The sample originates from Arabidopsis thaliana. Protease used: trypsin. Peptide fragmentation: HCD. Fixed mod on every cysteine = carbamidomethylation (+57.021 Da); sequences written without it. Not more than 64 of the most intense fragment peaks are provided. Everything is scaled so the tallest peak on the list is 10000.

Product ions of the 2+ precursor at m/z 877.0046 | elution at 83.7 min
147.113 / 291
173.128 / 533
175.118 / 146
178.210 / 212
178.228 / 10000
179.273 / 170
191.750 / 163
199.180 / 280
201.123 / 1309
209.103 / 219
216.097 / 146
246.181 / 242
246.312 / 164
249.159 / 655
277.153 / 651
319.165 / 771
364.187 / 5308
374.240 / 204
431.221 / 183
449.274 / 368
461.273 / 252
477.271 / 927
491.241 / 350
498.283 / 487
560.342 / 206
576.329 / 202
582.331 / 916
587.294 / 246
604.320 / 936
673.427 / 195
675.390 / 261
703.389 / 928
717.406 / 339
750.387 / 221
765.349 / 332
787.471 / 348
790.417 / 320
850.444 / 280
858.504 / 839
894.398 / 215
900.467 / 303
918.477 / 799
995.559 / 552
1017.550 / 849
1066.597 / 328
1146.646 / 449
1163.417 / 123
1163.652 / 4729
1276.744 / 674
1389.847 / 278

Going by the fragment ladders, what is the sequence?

With a charge of 2+, the precursor at m/z 877.0046 amounts to 1751.995 Da as a neutral molecule.

y ions in order from the C-terminus, measured from water plus a proton (19.018):
y1 147.113: +128.095 = K
y2 246.181: +99.068 = V
y3 374.240: +128.059 = Q
y4 461.273: +87.033 = S
y5 560.342: +99.069 = V
y6 673.427: +113.085 = L/I
y7 787.471: +114.044 = N
y8 858.504: +71.033 = A
y9 995.559: +137.055 = H
y10 1066.597: +71.038 = A
y11 1163.652: +97.055 = P
y12 1276.744: +113.092 = L/I
Beyond the last y ion, up to the whole peptide (MH+): 476.26 = an open gap

b ions read from the N-terminal end; the starting point is a proton (1.007):
b2 201.123: +200.116 = a gap that could be L/I + S, or T + V
b3 364.187: +163.064 = Y
b4 477.271: +113.084 = L/I

So far the sequence reads [gap 200.116]YLLPAHANLVSQVK, with masses in place of the unread parts. L is written for L/I.

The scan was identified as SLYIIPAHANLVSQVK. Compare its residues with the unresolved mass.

SL accounts for the 200.116 gap (calc. 200.116).
Peptide mass: 1751.993 Da (calculated).

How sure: confident
Assignments: 364.187 = b3, 1163.652 = y11, 201.123 = b2, 604.320 = PAHANL internal, 477.271 = b4, 582.331 = y11 2+, 858.504 = y8, 1276.744 = y12, 249.159 = LY-CO internal, 277.153 = LY internal, 995.559 = y9, 173.128 = a2, 498.283 = y9 2+, 1146.646 = y11-NH3, 449.274 = a4, 787.471 = y7, 1066.597 = y10, 147.113 = y1, 461.273 = y4, 246.181 = y2, 209.103 = AH internal, 560.342 = y5, 374.240 = y3, 673.427 = y6, 216.097 = SQ internal